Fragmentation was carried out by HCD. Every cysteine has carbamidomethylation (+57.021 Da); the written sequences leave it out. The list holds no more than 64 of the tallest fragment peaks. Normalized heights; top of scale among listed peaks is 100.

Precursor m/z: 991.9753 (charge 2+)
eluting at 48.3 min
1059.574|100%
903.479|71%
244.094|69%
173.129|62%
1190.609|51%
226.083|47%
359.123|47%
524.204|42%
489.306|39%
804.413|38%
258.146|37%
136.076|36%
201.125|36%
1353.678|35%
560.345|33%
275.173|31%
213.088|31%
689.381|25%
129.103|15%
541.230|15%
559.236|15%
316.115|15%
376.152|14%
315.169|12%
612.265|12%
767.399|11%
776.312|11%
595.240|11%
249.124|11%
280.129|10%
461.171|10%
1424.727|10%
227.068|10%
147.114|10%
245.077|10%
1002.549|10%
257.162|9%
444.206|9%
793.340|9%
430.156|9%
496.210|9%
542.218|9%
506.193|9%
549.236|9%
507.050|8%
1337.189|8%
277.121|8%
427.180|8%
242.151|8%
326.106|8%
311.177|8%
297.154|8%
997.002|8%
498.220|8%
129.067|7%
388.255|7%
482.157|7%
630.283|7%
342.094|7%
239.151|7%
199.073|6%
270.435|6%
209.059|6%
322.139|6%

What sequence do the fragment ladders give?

Neutral precursor mass: 1981.936 Da, from m/z 991.9753 at charge 2+.

y-ion series, C-terminus onward, starting at 19.018 (water plus a proton):
y1 147.114: +128.096 = K
y2 275.173: +128.059 = Q
y3 388.255: +113.082 = L/I
y4 489.306: +101.051 = T
y5 560.345: +71.039 = A
y6 689.381: +129.036 = E
y7 804.413: +115.032 = D
y8 903.479: +99.066 = V
y9 1002.549: +99.070 = V
y10 1059.574: +57.025 = G
y11 1190.609: +131.035 = M
y12 1353.678: +163.069 = Y
y13 1424.727: +71.049 = A
Gap from the last y ion to MH+: 558.22 = a gap that this step does not resolve

b ladder as read from the N-terminus, with a proton (1.007) as the base:
b2 201.125: +200.118 = a gap (could be L/I + S, or T + V, in either order)
b3 315.169: +114.044 = N
b4 444.206: +129.037 = E
b5 559.236: +115.030 = D
b6 630.283: +71.047 = A
b7 793.340: +163.057 = Y

Reading, N- to C-terminus: {200.118}NEDAYMGVVDEATLQK (unresolved stretches are given as masses). Any L could be I.

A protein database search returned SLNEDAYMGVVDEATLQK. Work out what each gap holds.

Gap 200.118 -> SL (200.116)
Total: 1981.930 Da calculated, 1981.936 Da from the precursor.

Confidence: near certain, 99%
What each peak is:
147.114,y1
275.173,y2
388.255,y3
489.306,y4
560.345,y5
689.381,y6
804.413,y7
903.479,y8
1002.549,y9
1059.574,y10
1190.609,y11
1353.678,y12
1424.727,y13
201.125,b2
315.169,b3
444.206,b4
559.236,b5
630.283,b6
793.340,b7
129.103,y1-H2O
257.162,y2-H2O
258.146,y2-NH3
297.154,b3-H2O
427.180,b4-NH3
541.230,b5-H2O
542.218,b5-NH3
612.265,b6-H2O
776.312,b7-NH3
173.129,a2
226.083,NE-H2O internal
227.068,ED-H2O internal
242.151,LQ internal
244.094,NE internal
245.077,ED internal
316.115,EDA internal
359.123,NED internal
430.156,NEDA internal
136.076,imm(Y)